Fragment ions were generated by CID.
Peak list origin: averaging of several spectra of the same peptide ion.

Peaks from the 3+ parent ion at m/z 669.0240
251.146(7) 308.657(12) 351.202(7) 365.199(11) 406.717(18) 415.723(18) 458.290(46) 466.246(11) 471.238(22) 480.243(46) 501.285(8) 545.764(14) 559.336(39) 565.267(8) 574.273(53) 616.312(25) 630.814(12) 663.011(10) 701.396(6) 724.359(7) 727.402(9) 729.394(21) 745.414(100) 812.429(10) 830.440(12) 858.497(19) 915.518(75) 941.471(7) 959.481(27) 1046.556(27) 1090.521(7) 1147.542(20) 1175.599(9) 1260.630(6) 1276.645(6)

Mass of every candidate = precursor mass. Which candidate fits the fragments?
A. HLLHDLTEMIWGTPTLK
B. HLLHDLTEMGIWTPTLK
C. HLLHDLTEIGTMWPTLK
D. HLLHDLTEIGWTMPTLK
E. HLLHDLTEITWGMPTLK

Candidate B, HLLHDLTEMGIWTPTLK.

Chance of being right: 0.99
Annotation: 251.146 b2; 308.657 b5^2; 365.199 b6^2; 406.717 b7-H2O^2; 415.723 b7^2; 458.290 y4; 471.238 b8-H2O^2; 480.243 b8^2; 501.285 b4; 545.764 b9^2; 559.336 y5; 565.267 b10-H2O^2; 574.273 b10^2; 616.312 b5; 630.814 b11^2; 663.011 precursor-H2O^3; 701.396 a6; 727.402 y6-H2O; 729.394 b6; 745.414 y6; 812.429 b7-H2O; 830.440 b7; 858.497 y7; 915.518 y8; 941.471 b8-H2O; 959.481 b8; 1046.556 y9; 1090.521 b9; 1147.542 b10; 1175.599 y10; 1260.630 b11; 1276.645 y11